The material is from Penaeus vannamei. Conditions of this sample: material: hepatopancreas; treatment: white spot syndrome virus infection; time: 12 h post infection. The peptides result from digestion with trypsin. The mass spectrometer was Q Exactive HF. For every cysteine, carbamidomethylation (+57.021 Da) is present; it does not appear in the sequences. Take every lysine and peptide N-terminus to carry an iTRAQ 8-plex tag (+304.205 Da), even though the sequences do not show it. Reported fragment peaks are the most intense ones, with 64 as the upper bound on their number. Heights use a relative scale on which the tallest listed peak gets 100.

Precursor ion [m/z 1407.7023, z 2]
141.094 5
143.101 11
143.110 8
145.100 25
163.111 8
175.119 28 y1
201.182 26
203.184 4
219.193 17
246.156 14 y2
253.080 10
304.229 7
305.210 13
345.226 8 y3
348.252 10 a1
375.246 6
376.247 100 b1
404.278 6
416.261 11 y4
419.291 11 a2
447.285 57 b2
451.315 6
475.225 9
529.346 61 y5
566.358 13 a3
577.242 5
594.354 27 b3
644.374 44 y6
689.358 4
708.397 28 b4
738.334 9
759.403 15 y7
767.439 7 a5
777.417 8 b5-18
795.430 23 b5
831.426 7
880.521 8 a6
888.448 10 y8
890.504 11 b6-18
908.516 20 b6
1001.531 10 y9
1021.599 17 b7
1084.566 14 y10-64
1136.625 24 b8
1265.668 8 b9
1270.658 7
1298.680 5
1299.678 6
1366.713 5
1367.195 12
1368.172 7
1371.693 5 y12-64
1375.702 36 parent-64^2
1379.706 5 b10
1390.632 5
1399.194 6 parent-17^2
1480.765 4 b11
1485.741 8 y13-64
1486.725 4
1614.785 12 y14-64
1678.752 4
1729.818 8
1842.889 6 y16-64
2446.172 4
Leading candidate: AAFNSLLDENTWM(+15.99)LEDDLAVAR 99%
Mods: oxidation on M13
Theoretical neutral mass: 2813.3849 Da
Backbone bonds with an ion: 20 of 21
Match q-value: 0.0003